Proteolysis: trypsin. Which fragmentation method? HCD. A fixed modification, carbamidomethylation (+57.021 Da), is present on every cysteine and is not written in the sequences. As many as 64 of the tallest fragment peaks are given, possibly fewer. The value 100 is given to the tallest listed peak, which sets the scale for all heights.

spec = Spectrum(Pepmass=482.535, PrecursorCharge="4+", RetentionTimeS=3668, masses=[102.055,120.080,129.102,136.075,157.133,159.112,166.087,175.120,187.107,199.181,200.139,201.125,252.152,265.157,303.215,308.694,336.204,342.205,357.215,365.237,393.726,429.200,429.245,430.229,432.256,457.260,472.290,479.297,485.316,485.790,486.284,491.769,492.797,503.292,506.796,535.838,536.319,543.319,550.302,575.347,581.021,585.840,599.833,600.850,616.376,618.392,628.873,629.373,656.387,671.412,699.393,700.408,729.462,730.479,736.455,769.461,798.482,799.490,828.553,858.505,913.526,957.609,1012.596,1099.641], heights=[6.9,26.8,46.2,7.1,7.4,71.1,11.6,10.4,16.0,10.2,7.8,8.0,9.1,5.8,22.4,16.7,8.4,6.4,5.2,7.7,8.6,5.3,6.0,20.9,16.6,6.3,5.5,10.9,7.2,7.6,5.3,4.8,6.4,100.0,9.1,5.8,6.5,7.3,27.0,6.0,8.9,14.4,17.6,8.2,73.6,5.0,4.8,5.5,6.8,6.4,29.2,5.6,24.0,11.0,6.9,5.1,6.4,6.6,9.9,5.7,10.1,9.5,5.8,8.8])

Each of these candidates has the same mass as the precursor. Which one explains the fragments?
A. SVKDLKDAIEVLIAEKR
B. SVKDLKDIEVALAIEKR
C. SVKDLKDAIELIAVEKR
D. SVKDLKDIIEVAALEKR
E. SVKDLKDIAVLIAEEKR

Choice A, SVKDLKDAIEVLIAEKR.

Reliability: confident, 99%
Peaks accounted for:
102.055 E immonium
159.112 a2
175.120 y1
187.107 b2
252.152 y4^2
303.215 y2
308.694 y5^2
336.204 b6^2
342.205 int. IEV
357.215 int. KDL
365.237 y6^2
393.726 b7^2
429.200 int. DAIE
429.245 b8^2
430.229 b4
432.256 y3
479.297 y8^2
485.790 b9^2
503.292 y4
535.838 y9^2
543.319 b5
550.302 b10^2
581.021 y15^3
599.833 b11^2
616.376 y5
628.873 y11^2
629.373 y11^2 13C
656.387 b12^2
671.412 b6
729.462 y6